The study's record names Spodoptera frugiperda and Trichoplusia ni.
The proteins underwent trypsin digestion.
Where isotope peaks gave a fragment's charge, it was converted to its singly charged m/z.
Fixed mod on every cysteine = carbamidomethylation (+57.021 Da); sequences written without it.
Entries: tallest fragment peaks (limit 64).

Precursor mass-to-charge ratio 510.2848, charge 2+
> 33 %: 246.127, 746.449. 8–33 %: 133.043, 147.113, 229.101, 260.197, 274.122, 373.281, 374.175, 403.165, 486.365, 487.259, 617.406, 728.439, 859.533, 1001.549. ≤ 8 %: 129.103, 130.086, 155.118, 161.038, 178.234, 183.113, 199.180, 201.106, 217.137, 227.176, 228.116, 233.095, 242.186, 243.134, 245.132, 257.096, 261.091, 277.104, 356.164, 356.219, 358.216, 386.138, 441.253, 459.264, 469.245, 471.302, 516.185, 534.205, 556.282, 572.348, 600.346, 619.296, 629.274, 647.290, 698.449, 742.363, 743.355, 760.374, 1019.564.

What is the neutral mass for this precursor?
In daltons, 1018.555, from (m/z − 1.00728) × 2.

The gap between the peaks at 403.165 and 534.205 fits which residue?
Subtraction gives 131.040, which matches the residue mass of methionine (M) (131.040).

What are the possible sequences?
CIEMILLK (99%)

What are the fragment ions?
y1-H2O (129.103), y1-NH3 (130.086), a1 (133.043), y1 (147.113), int IL-CO (199.180), int MI-CO (217.137), int IL (227.176), int EM-CO (233.095), y2-H2O (242.186), int IE (243.134), int MI (245.132), a2 (246.127), y2 (260.197), int EM (261.091), b2 (274.122), int IEM-H2O (356.164), int MIL (358.216), y3 (373.281), int IEM (374.175), b3 (403.165), int MILL (471.302), y4 (486.365), int IEMI (487.259), b4 (534.205), y5 (617.406), a5 (619.296), b5-H2O (629.274), b5 (647.290), y6-H2O (728.439), b6-H2O (742.363), y6 (746.449), b6 (760.374), y7 (859.533), prec (1019.564)

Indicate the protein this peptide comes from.
Uncharacterized protein CG16817-like (LOC113496536, A0A7E5VTC4, Trichoplusia ni), residues 76 to 83.

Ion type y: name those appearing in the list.
y1, y2, y3, y4, y5, y6 and y7.

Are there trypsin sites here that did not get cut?
It has none.